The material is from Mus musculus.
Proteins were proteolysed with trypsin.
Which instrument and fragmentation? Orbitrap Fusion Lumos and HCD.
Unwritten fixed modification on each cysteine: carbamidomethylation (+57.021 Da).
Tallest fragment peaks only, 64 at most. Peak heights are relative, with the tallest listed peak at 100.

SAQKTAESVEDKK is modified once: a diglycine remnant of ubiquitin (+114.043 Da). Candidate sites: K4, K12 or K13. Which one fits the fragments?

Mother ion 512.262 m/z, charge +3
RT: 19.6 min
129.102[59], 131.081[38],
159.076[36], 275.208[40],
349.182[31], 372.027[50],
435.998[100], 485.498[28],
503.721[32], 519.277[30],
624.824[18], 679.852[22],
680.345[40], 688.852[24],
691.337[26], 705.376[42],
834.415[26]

Assigned site K4: SAQK(gg)TAESVEDKK. The observation of y2+ at 275.208, y4+ at 519.277 and y6+ at 705.376 is consistent with K4 and inconsistent with K12. The ion evidence from y2+ at 275.208, y4+ at 519.277 and y6+ at 705.376 matches a modified K4 and not a modification on K13.

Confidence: confident, 99%
Fragment matches:
* 275.208 = y2+
* 519.277 = y4+
* 705.376 = y6+
* 834.415 = y7+
* 624.824 = y10++
* 688.852 = y11++
* 159.076 = b2+
* 129.102 = y1-H2O+
* 679.852 = y11-H2O++
* 680.345 = y11-NH3++
* 131.081 = a2+